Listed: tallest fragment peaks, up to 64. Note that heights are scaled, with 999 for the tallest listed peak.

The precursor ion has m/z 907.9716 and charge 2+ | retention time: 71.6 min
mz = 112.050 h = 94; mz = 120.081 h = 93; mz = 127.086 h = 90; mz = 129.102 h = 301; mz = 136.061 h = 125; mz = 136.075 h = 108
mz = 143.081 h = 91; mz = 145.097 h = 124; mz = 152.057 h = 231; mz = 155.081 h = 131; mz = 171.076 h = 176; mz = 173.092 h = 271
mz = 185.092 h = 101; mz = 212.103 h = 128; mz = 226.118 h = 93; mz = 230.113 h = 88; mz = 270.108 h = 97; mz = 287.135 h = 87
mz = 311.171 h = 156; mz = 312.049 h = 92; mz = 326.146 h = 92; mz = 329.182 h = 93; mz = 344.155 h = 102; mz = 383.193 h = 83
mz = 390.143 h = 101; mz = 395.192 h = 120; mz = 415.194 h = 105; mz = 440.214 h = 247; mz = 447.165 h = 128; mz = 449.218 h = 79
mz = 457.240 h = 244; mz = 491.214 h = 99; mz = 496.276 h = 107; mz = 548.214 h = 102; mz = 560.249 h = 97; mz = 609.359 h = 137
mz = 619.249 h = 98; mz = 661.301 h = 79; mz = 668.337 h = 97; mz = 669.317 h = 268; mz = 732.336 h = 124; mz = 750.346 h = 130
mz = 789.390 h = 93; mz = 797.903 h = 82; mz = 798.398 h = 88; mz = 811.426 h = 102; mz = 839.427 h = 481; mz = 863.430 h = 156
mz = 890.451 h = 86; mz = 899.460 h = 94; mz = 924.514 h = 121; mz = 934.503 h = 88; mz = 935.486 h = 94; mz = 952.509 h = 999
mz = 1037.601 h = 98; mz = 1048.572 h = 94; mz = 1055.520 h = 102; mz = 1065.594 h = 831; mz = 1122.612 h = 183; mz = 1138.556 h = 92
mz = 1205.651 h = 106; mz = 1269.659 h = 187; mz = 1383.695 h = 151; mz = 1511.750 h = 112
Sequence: KAEQPDGLILGM(+15.99)GGQTAL
Certainty: almost certain
Alternative assignments: none in contention
PTMs: oxidation on M12
Molecular formula: C77H131N21O27S
Precursor mass error: +2.3 ppm
Share of listed intensity explained: 70%
Cleavages seen: 10 of 17
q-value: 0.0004
Protein: Carbamoyl-phosphate synthase [ammonia], mitochondrial (CPS1, P31327)
Protein positions: 497-514
Species: Homo sapiens
Measured neutral mass: 1813.929 Da
Peak annotations: internal-TA-CO 145.097, internal-TA-H2O 155.081, internal-TA 173.092, internal-QT-H2O 212.103, internal-QP 226.118, internal-QT 230.113, internal-PDG 270.108, internal-GQT 287.135, b3-H2O 311.171, b3 329.182, internal-GGQT 344.155, internal-PDGL 383.193, internal-M(+15.99)GGQ 390.143, b4-NH3 440.214, b4 457.240, internal-PDGLI 496.276, internal-PDGLIL 609.359, b6 669.317, y8-H2O 732.336, y8 750.346, b16-H2O 2+ 797.903, b16-NH3 2+ 798.398, a8 811.426, b8 839.427, y9 863.430, precursor-NH3 2+ 899.460, a9 924.514, b9-H2O 934.503, b9-NH3 935.486, b9 952.509, a10 1037.601, b10-NH3 1048.572, b10 1065.594, b11 1122.612, b12-CH4SO 1205.651, b12 1269.659, b14 1383.695, b15 1511.750

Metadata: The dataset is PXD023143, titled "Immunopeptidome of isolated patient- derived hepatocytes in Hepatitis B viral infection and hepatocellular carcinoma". This one is from Homo sapiens. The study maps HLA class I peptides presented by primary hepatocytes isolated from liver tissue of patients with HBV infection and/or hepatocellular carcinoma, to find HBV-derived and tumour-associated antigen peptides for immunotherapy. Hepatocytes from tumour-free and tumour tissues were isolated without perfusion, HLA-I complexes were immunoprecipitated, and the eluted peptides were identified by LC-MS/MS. Recorded for this sample: extract: HLA-I bound peptides (immunoprecipitation). There was no protease digestion in this experiment. Mass spectrometer: Orbitrap Fusion Lumos. Fragmentation method: HCD.